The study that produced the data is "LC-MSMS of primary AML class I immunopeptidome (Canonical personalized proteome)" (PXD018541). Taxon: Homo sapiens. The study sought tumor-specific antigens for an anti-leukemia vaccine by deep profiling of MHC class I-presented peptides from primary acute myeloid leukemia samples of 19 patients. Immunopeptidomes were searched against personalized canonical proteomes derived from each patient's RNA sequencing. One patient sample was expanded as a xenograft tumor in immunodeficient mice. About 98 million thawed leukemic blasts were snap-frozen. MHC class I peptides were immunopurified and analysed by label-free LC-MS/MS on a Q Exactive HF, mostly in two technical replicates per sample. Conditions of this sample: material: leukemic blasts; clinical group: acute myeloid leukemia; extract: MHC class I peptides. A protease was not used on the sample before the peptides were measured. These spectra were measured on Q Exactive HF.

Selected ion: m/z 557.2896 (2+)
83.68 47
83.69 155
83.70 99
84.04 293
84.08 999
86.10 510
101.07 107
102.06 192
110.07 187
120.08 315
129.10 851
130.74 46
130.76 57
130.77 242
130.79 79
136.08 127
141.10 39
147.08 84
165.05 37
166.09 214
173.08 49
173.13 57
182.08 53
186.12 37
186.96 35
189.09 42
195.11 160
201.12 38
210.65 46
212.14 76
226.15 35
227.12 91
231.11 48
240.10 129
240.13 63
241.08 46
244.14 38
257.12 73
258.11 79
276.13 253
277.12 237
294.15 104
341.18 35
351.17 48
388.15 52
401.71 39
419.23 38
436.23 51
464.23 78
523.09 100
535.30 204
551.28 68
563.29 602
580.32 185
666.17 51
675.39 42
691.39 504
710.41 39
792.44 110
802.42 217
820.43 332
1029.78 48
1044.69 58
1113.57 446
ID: SRGYVKEQF
Chance of being right: 0.99
Next best: none
Molecular formula: C50H76N14O15; Intensity explained: 57%; Bonds covered: 6 of 8; Protein: Small ribosomal subunit protein eS10 (RPS10, P46783); Position in protein: 54-62; Taxon: Homo sapiens; Precursor neutral mass: 1112.565 Da
Labelled peaks: 84.08 is imm. K-NH3, 563.29 is b5, 691.39 is b6, 1113.57 is prec, 820.43 is b7, 120.08 is imm. F, 84.04 is imm. E-H2O, 276.13 is y2-H2O, 277.12 is y2-NH3, 802.42 is b7-H2O, 166.09 is y1, 535.30 is a5, 102.06 is imm. E, 136.08 is imm. Y, 792.44 is a7, 101.07 is imm. Q, 294.15 is y2, 227.12 is b2-NH3, 464.23 is b4, 551.28 is y4, 436.23 is a4, 401.71 is b7-H2O++, 244.14 is b2